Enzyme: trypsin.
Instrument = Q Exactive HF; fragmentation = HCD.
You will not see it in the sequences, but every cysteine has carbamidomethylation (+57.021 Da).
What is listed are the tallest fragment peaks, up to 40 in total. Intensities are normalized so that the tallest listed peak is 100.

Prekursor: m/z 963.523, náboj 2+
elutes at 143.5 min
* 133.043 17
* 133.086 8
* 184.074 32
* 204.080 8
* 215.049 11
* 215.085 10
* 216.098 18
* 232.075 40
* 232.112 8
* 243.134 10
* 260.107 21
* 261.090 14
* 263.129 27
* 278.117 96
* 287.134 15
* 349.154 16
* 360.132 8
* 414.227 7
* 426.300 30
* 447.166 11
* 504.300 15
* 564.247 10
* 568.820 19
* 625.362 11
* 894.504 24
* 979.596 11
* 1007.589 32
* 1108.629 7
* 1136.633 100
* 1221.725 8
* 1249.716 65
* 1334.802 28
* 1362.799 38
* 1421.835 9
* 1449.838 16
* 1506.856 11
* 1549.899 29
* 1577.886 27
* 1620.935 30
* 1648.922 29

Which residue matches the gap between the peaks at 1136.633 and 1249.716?
The gap equals 113.083 and corresponds to leucine or isoleucine (L/I), which has a residue mass of 113.084.

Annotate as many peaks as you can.
y2 +CV: 278.117
y3 +A: 349.154
y6 +SGA: 564.247
b8: 894.504
b9 +I: 1007.589
b9 2+: 504.300
b10 +E: 1136.633
b10 2+: 568.820
b11 +I: 1249.716
b11 2+: 625.362
b12 +I: 1362.799
b13 +S: 1449.838
b14 +G: 1506.856
b15 +A: 1577.886
b16 +A: 1648.922
y2-H2O: 260.107
a9: 979.596
a11: 1221.725
a12: 1334.802
a13: 1421.835
a15: 1549.899
a16: 1620.935
int. AC-CO: 204.080
int. SGA: 216.098
int. AC: 232.075
int. EL: 243.134
int. SGAA: 287.134
int. GAAC: 360.132
imm(C(cam)): 133.043

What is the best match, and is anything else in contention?
[Gln->pyro-Glu]-QAVITRELIEIISGAACV (confidence 0.99)